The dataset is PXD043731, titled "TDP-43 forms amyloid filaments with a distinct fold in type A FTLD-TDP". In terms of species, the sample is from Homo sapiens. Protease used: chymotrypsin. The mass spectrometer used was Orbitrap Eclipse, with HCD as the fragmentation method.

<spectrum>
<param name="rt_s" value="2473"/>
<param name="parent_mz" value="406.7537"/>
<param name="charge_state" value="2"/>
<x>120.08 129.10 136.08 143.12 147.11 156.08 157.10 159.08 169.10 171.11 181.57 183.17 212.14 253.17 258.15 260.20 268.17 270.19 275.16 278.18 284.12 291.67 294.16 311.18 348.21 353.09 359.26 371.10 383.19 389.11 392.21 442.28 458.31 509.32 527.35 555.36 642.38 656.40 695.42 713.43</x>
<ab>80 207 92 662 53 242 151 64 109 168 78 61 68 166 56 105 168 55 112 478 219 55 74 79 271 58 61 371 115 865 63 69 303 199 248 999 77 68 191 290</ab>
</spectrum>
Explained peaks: 129.10 = a2+ | 157.10 = b2+ | 258.15 = b3+ | 278.18 = y5++ | 311.18 = int(PGR) | 348.21 = y7-H2O++ | 458.31 = y4+ | 555.36 = y5+ | 656.40 = y6+ | 695.42 = y7-H2O+ | 713.43 = y7+
Proposed sequence: VGTPGRIL
Probability: 90%
Modifications: none
Formula: C36H65N11O10
Matched intensity: 39%
Bonds covered: 4 of 7
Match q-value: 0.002
Observed mass: 811.493 Da
Order taken from the database: G5-L8